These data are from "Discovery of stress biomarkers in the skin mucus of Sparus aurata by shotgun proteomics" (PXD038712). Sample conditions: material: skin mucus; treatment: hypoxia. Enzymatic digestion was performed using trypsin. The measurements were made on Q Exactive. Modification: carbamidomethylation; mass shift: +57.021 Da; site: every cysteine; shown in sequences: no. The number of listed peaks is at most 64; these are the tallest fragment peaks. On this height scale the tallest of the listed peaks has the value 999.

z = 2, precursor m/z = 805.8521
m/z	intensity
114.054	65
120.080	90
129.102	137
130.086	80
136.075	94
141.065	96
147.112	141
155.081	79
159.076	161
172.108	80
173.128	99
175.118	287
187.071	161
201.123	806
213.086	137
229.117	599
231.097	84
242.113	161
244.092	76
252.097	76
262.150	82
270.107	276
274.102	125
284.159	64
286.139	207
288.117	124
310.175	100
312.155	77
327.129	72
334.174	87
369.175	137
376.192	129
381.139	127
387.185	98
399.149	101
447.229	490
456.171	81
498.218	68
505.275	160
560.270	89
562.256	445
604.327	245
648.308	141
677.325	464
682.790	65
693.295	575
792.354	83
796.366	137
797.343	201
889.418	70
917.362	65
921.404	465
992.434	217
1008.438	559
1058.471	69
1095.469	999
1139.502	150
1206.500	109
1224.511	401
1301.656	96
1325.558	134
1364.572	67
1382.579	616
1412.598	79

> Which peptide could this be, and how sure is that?
VEGTESSDLMDANSR (confidence 99%)

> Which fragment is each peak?
y1 +R 175.118, y2 +S 262.150, y3 +N 376.192, y4 +A 447.229, y5 +D 562.256, y6 +M 693.295, y8 +DL 921.404, y9 +S 1008.438, y10 +S 1095.469, y11 +E 1224.511, y12 +T 1325.558, y13 +G 1382.579, b2 +VE 229.117, b3 +G 286.139, b4 +T 387.185, y11-H2O 1206.500, y13-H2O 1364.572, y13-H2O++ 682.790, b4-H2O 369.175, b5-H2O 498.218, a2 201.123, int. GT-H2O 141.065, int. GT 159.076, int. EG 187.071, int. TE-H2O 213.086, int. TE 231.097, int. EGT-H2O 270.107, int. EGT 288.117